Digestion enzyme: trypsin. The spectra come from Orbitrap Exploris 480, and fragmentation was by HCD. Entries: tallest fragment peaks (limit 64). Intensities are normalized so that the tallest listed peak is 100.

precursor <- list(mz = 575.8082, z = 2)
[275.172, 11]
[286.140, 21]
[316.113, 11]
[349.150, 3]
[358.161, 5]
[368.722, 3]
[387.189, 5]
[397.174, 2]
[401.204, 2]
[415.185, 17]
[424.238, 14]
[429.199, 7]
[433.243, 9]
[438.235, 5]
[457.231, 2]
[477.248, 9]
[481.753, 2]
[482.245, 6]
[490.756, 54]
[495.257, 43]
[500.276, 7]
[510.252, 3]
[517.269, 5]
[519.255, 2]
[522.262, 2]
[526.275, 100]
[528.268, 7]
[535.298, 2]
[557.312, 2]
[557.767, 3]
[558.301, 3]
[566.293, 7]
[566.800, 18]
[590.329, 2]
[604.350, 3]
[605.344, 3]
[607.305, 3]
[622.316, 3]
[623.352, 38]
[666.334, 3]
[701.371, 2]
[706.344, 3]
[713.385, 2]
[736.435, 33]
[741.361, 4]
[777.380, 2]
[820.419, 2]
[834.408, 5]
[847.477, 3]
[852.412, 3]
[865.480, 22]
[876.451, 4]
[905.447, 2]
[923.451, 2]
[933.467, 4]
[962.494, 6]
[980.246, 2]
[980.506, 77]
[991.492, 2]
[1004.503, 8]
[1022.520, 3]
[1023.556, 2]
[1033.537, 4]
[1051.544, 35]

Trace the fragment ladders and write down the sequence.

Since the precursor at m/z 575.8082 has charge 2+, its neutral mass is 1149.602 Da.

y ions, from the C-terminus, starting at water plus a proton (19.018):
y ion 275.172: +256.154 = perhaps K + Q (order unknown)
y ion 438.235: +163.063 = Y
y ion 495.257: +57.022 = G
y ion 623.352: +128.095 = K
y ion 736.435: +113.083 = L/I
y ion 865.480: +129.045 = E
y ion 980.506: +115.026 = D
y ion 1051.544: +71.038 = A
Going from the last y ion to the whole peptide (MH+): 99.07 = V

b series (read from the N-terminus; start 1.007, a proton):
b ion 286.140: +285.133 = perhaps E + R, or V + W (order unknown)
b ion 415.185: +129.045 = E
b ion 528.268: +113.083 = L/I
b ion 713.385: +185.117 = perhaps G + K (order unknown)
b ion 876.451: +163.066 = Y
b ion 933.467: +57.016 = G
b ion 1004.503: +71.036 = A
What is left from the last b ion to MH+ less water: 128.10 = K

The spectrum matches VADELKGYGAK, whose calculated mass is 1149.603 Da. The masses do not tell L from I, so that choice is not read from the ladders.

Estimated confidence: 99%
Fragment matches: 526.275 y10 2+; 980.506 y9; 490.756 y9 2+; 495.257 y5; 623.352 y6; 1051.544 y10; 736.435 y7; 865.480 y8; 286.140 b3; 566.800 precursor-H2O 2+; 415.185 b4; 424.238 y8-H2O 2+; 316.113 internal ADE; 275.172 y3; 433.243 y8 2+; 1004.503 b10; 429.199 internal ADEL; 528.268 b5; 500.276 a5; 482.245 y9-NH3 2+; 962.494 y9-H2O; 387.189 a4; 438.235 y4; 517.269 y10-H2O 2+; 358.161 internal DEL; 876.451 b8; 933.467 b9; 1033.537 y10-H2O; 510.252 b5-H2O; 368.722 y7 2+; 349.150 internal GYGA; 713.385 b7; 397.174 b4-H2O; 481.753 y9-H2O 2+